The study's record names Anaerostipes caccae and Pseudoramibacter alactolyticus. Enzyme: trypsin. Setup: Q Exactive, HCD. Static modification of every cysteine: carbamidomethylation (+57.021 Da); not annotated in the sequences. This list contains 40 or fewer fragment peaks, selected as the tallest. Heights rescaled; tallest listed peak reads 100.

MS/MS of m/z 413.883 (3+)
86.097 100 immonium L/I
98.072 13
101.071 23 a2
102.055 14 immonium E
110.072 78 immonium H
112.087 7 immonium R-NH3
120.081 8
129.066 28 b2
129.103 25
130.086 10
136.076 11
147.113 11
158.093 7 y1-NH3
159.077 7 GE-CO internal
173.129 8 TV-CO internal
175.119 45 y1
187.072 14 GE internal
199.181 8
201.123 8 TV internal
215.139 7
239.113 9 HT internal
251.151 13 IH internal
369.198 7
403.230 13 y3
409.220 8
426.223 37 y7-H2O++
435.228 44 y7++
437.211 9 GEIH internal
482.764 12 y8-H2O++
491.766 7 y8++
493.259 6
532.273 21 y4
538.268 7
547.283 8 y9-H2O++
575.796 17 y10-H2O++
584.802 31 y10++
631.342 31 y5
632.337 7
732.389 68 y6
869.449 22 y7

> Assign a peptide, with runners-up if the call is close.
AGEIHTVELDR
Assignment confidence: 99%

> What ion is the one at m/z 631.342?
The annotation at m/z 631.342 is y5, which stands for the last 5 residues (VELDR), charge 1+.

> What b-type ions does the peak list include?
b2.

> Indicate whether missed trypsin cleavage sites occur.
No missed cleavages.

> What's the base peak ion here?
Assignment for m/z 86.097: immonium L/I, i.e. the immonium ion of leucine or isoleucine.